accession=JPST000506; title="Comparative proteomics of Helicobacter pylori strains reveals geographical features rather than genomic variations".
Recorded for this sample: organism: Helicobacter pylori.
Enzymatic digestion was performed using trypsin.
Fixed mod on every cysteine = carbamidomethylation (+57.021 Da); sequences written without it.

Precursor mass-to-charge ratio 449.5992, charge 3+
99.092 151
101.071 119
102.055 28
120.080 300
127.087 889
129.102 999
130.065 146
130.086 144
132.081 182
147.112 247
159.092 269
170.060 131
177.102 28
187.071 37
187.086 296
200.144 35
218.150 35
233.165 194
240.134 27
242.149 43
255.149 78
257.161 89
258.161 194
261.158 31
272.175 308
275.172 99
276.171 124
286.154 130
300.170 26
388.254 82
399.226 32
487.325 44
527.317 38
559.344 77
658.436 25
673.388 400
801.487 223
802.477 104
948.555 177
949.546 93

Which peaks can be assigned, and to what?
147.112: y1
275.172: y2
388.254: y3
487.325: y4
673.388: y6
801.487: y7
948.555: y8
286.154: b2
129.102: y1-H2O
130.086: y1-NH3
257.161: y2-H2O
300.170: y5-NH3++
258.161: a2
399.226: int GEVL
101.071: imm. Q
102.055: imm. E
120.080: imm. F
159.092: imm. W

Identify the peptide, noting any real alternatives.
VWIFKGEVLQK
Estimated confidence: 99%

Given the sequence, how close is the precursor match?
The deviation from the calculated m/z of 449.5992 is 0.0 ppm.

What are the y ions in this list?
y1, y2, y3, y4, y6, y7 and y8.